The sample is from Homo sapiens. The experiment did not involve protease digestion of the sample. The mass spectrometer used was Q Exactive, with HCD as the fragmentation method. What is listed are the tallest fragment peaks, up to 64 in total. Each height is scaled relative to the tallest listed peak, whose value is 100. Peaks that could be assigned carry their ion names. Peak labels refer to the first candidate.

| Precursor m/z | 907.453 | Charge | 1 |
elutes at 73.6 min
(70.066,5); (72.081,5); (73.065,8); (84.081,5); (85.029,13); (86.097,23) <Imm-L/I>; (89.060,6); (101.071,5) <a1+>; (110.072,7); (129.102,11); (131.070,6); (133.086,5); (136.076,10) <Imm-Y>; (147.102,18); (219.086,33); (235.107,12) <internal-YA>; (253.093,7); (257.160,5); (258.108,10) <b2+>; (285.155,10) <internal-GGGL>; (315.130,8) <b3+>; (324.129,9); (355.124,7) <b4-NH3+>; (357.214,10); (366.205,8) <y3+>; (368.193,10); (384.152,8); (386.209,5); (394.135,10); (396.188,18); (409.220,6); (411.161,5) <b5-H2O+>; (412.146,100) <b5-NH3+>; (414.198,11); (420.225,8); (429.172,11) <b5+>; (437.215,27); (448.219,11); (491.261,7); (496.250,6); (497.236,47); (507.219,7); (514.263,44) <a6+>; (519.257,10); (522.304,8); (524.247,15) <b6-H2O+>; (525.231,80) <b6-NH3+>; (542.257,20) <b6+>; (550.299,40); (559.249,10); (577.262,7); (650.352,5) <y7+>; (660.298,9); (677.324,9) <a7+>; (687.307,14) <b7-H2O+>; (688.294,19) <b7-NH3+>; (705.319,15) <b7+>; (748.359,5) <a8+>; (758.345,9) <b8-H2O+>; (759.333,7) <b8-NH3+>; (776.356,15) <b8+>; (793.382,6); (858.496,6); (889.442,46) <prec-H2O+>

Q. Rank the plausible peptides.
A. QEGGGLYAL - confident

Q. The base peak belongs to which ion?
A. The signal at m/z 412.146 corresponds to b5-NH3+, namely the first 5 residues (QEGGG), charge 1+ after loss of ammonia.